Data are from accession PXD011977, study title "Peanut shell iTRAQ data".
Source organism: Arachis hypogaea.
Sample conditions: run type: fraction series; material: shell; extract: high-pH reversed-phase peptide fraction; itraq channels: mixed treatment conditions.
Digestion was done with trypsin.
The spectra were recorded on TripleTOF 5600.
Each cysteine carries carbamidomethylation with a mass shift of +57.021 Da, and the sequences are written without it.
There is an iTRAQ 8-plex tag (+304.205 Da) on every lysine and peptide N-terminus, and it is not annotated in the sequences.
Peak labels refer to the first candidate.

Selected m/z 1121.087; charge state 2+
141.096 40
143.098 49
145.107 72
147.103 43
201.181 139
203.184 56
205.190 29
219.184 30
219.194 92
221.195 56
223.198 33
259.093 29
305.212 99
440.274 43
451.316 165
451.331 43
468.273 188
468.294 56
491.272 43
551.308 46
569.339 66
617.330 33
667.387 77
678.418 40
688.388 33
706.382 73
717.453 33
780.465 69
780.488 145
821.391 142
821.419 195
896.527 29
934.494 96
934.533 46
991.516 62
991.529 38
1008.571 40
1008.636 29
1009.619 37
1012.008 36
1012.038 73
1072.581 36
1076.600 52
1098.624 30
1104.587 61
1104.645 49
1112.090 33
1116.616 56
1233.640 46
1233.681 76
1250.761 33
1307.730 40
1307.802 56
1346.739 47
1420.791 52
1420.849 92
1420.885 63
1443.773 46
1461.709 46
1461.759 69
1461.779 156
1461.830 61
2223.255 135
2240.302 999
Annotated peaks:
m/z 305.21: tag ion
m/z 440.27: a1
m/z 451.32: y1
m/z 468.27: b1
m/z 551.31: b2-H2O
m/z 617.33: b8 2+
m/z 667.39: y3
m/z 706.38: b3
m/z 780.49: y4
m/z 821.42: b4
m/z 934.49: b5
m/z 991.52: b6
m/z 1008.57: y6
m/z 1076.60: a7
m/z 1104.59: b7
m/z 1112.09: parent-H2O 2+
m/z 1233.64: b8
m/z 1233.68: y8-NH3
m/z 1307.73: y9
m/z 1346.74: b9
m/z 1461.76: b10
Putative IDs:
- YTHDLGLELDLSEK (99%)
Modified residues: only the fixed ones
Molecular formula: C86[13C]14H161N23[15N]2O32
Matched intensity: 33%
Taxon: Arachis hypogaea
Precursor neutral mass: 2240.159 Da
Order not fixed by the main ion series: T2-H3, S12-E13